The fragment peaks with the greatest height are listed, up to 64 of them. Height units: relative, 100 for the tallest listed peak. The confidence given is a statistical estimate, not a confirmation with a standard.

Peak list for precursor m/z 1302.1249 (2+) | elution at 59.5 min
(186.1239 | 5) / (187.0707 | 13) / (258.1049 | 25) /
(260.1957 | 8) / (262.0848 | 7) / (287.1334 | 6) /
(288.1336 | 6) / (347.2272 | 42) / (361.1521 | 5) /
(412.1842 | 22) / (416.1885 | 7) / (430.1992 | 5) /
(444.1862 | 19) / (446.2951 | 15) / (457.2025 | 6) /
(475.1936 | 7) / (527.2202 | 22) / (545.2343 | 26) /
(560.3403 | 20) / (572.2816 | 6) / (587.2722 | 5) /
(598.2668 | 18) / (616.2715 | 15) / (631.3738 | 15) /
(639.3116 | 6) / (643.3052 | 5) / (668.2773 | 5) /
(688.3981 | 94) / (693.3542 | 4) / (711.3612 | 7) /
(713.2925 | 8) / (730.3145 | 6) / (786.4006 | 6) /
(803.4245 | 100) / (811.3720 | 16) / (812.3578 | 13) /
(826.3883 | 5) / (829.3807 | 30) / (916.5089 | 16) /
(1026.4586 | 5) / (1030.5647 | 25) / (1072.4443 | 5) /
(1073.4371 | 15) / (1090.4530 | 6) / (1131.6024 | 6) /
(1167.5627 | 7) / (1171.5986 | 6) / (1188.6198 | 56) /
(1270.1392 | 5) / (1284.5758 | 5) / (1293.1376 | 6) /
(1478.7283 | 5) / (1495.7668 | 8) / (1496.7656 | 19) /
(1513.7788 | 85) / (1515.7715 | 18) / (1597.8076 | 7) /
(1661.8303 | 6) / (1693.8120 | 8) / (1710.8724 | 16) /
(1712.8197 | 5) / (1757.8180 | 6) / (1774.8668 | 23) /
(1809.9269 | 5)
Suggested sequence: DAAWTANVNM[Oxidation]PIDGTNIN[Deamidated]GANVSIK (prob. 0.99)
PTMs: oxidation on M10 and deamidation on N18
Intensity explained: 85%
Bond coverage: 19 of 24
Neutral mass: 2602.235 Da
Order not shown by the fragments: D1-A2, N9-M10, P11-D13, I24-K25
Peak annotations: 260.1957 -> y2 | 347.2272 -> y3 | 446.2951 -> y4 | 560.3403 -> y5 | 631.3738 -> y6 | 688.3981 -> y7 | 803.4245 -> y8 | 916.5089 -> y9 | 1030.5647 -> y10 | 1131.6024 -> y11 | 1188.6198 -> y12 | 1513.7788 -> y15 | 1774.8668 -> y17 | 187.0707 -> b2 | 258.1049 -> b3 | 444.1862 -> b4 | 545.2343 -> b5 | 616.2715 -> b6 | 730.3145 -> b7 | 829.3807 -> b8 | 1090.4530 -> b10 | 786.4006 -> y8-NH3 | 1171.5986 -> y12-NH3 | 1495.7668 -> y15-H2O | 1496.7656 -> y15-NH3 | 1710.8724 -> y17-CH4SO | 1757.8180 -> y17-NH3 | 1809.9269 -> y18-CH4SO | 527.2202 -> b5-H2O | 598.2668 -> b6-H2O | 713.2925 -> b7-NH3 | 811.3720 -> b8-H2O | 812.3578 -> b8-NH3 | 1026.4586 -> b10-CH4SO | 1072.4443 -> b10-H2O | 1073.4371 -> b10-NH3 | 416.1885 -> a4 | 262.0848 -> int. NM[Oxidation] | 287.1334 -> int. TAN | 288.1336 -> int. WT | 361.1521 -> int. VNM[Oxidation] | 475.1936 -> int. NVNM[Oxidation]

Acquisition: The sample originates from Phaeodactylum tricornutum. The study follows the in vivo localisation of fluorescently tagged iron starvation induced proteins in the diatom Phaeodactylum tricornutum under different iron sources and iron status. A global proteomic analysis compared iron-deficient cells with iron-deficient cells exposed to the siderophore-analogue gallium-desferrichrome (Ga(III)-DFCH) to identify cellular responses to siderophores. Experimental condition: material: cells. The proteins were cleaved with trypsin. MS/MS acquired on Q Exactive Plus.